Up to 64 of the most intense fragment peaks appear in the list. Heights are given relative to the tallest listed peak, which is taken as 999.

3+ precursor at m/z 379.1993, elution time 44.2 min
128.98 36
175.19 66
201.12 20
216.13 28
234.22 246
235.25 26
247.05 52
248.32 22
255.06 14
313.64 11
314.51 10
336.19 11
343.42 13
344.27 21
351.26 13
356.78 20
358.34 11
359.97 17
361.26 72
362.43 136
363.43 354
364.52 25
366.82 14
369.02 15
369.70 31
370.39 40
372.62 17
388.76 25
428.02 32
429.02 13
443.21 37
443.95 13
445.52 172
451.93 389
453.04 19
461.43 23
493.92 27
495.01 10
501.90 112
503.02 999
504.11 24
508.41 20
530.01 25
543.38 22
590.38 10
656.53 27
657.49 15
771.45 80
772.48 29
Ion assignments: 234.22 y2 +SK | 175.19 y3++ +D | 388.76 y6++ +WIK | 445.52 y7++ +I | 503.02 y8++ +D | 247.05 b2 +MD | 451.93 b7++ | 216.13 y2-H2O
First choice: MDIWIKDSK - 99%
Modifications: none; Formula: C51H82N12O15S; Calculated mass: 1134.5743 Da; Precursor error: +1.5 ppm; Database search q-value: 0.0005; Residues the ladder does not order: W4-K6, S8-K9

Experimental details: Source species: Magallana gigas. Sample details: material: gill mitochondria. The protease used was trypsin. Fragmentation by CID. Fragment masses are of low resolution, good to about 0.5 m/z.